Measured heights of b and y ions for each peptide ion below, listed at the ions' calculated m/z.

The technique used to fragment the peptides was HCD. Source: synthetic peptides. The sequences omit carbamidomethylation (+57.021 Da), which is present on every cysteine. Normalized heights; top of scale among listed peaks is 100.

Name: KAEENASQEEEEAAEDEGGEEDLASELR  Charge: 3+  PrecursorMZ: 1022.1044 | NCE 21
175.119 / 25 y1, 200.139 / 2 b2,
288.203 / 30 y2, 329.182 / 4 b3,
417.246 / 28 y3, 458.225 / 5 b4,
494.223 / 2 b9++, 504.278 / 96 y4,
558.744 / 4 b10++, 572.267 / 5 b5,
575.315 / 68 y5, 588.281 / 4 y11++,
623.265 / 15 b11++, 643.305 / 18 b6,
652.802 / 10 y12++, 687.786 / 47 b12++,
688.399 / 21 y6, 710.315 / 12 y13++,
723.305 / 63 b13++, 730.337 / 10 b7,
758.824 / 53 b14++, 774.837 / 16 y14++,
803.426 / 38 y7, 810.355 / 19 y15++,
823.345 / 47 b15++, 845.874 / 12 y16++,
858.395 / 18 b8, 880.858 / 39 b16++,
910.395 / 9 y17++, 932.468 / 51 y8,
945.380 / 63 b17++, 973.890 / 34 b18++,
987.438 / 16 b9, 1002.401 / 18 b19++,
1039.438 / 4 y19++, 1061.511 / 25 y9,
1066.922 / 31 b20++, 1103.959 / 5 y20++,
1116.480 / 18 b10, 1118.532 / 52 y10,
1131.444 / 21 b21++, 1167.988 / 3 y21++,
1175.554 / 100 y11, 1188.957 / 18 b22++,
1211.504 / 5 y22++, 1245.523 / 41 b11,
1247.023 / 3 y23++, 1281.018 / 35 b24++,
1304.596 / 25 y12, 1324.534 / 8 b25++,
1374.566 / 19 b12, 1389.055 / 8 b26++,
1419.623 / 45 y13, 1445.603 / 33 b13,
1516.640 / 17 b14, 1548.666 / 27 y14,
1619.703 / 15 y15, 1645.682 / 10 b15,
1690.740 / 5 y16, 1760.709 / 4 b16,
1819.783 / 1 y17, 1889.752 / 2 b17

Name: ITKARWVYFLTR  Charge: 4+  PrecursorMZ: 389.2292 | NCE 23
175.119 / 5 y1, 195.129 / 2 y3++,
215.139 / 10 b2, 268.663 / 2 y4++,
276.167 / 38 y2, 340.199 / 1 b8+++,
389.251 / 100 y3, 414.271 / 5 b4,
428.264 / 8 b7++, 480.942 / 3 y11+++,
509.795 / 24 b8++, 536.319 / 11 y4,
583.329 / 12 b9++, 855.520 / 2 b7,
1018.583 / 1 b8

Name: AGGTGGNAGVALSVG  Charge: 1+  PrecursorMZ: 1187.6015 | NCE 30
186.087 / 11 b3, 262.140 / 8 y3,
287.135 / 9 b4, 375.224 / 6 y4,
401.178 / 21 b6, 515.221 / 65 b7,
586.258 / 79 b8, 643.279 / 51 b9,
742.348 / 100 b10, 813.385 / 86 b11,
926.469 / 45 b12, 1013.501 / 16 b13,
1112.569 / 9 b14

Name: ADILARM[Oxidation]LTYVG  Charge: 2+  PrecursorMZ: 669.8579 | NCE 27
175.108 / 49 y2, 187.071 / 4 b2,
300.155 / 21 b3, 338.171 / 10 y3,
394.210 / 5 b7++, 413.239 / 7 b4,
439.219 / 3 y4, 450.752 / 5 b8++,
484.277 / 3 b5, 501.276 / 38 b9++,
582.808 / 20 b10++, 632.342 / 5 b11++,
640.378 / 3 b6, 787.413 / 5 b7,
855.439 / 5 y7, 900.497 / 21 b8,
926.476 / 11 y8, 1001.545 / 62 b9,
1039.560 / 8 y9, 1152.645 / 1 y10,
1164.608 / 100 b10

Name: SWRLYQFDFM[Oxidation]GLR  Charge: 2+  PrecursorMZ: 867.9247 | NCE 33
175.119 / 31 y1, 274.119 / 26 b2,
288.203 / 3 y2, 345.224 / 11 y3,
430.220 / 23 b3, 543.304 / 6 b4,
622.298 / 6 b9++, 639.328 / 31 y5,
706.367 / 6 b5, 834.426 / 9 b6,
901.424 / 6 y7, 981.494 / 9 b7,
1029.482 / 9 y8, 1096.521 / 100 b8,
1192.546 / 6 y9, 1243.589 / 11 b9,
1305.630 / 6 y10

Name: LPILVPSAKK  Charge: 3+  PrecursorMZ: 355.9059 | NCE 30
147.113 / 11 y1, 211.144 / 63 b2,
265.668 / 39 y5++, 275.208 / 16 y2,
315.203 / 3 y6++, 324.228 / 90 b3,
346.245 / 15 y3, 371.745 / 1 y7++,
428.287 / 2 y8++, 433.277 / 41 y4,
437.312 / 24 b4, 476.813 / 3 y9++,
530.330 / 100 y5, 536.381 / 3 b5,
629.398 / 19 y6, 742.482 / 22 y7,
855.566 / 5 y8

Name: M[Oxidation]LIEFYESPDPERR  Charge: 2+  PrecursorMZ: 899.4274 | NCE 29
175.119 / 22 y1, 261.127 / 7 b2,
331.220 / 13 y2, 374.211 / 11 b3,
428.717 / 3 y7++, 503.253 / 6 b4,
557.315 / 100 y4, 648.304 / 12 y10++,
650.322 / 4 b5, 712.826 / 3 y11++,
769.368 / 8 y12++, 813.385 / 2 b6,
825.910 / 4 y13++, 856.427 / 9 y7,
942.428 / 3 b7, 1029.460 / 2 b8,
1148.533 / 3 y9, 1241.539 / 4 b10,
1295.601 / 4 y10, 1424.644 / 2 y11

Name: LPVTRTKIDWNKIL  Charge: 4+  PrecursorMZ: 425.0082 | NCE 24
132.102 / 5 y1, 245.186 / 3 y2,
342.210 / 2 b9+++, 398.756 / 2 b7++,
484.949 / 14 b12+++, 496.296 / 8 y12+++,
522.644 / 5 b13+++, 528.647 / 100 y13+++,
673.403 / 1 y5, 694.406 / 2 y11++,
726.920 / 4 b12++, 743.941 / 1 y12++

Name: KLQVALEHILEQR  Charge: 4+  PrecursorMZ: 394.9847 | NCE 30
175.119 / 19 y1, 185.626 / 4 b3++,
242.186 / 17 b2, 303.178 / 52 y2,
370.245 / 60 b3, 398.227 / 93 y6++,
432.220 / 30 y3, 460.272 / 2 b8++,
462.749 / 23 y7++, 469.313 / 63 b4,
519.291 / 40 y8++, 540.350 / 8 b5,
545.304 / 100 y4, 554.809 / 31 y9++,
658.388 / 90 y5, 795.447 / 31 y6,
924.490 / 13 y7

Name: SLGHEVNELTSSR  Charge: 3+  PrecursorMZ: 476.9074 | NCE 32
175.119 / 8 y1, 201.123 / 6 b2,
225.619 / 3 y4++, 262.151 / 6 y2,
349.183 / 28 y3, 369.182 / 2 b7++,
395.204 / 7 b4, 433.704 / 4 b8++,
450.231 / 100 y4, 524.246 / 11 b5,
563.315 / 19 y5, 614.799 / 1 y11++,
623.315 / 9 b6, 692.357 / 5 y6,
737.358 / 9 b7, 806.400 / 2 y7,
866.400 / 16 b8, 1034.511 / 1 y9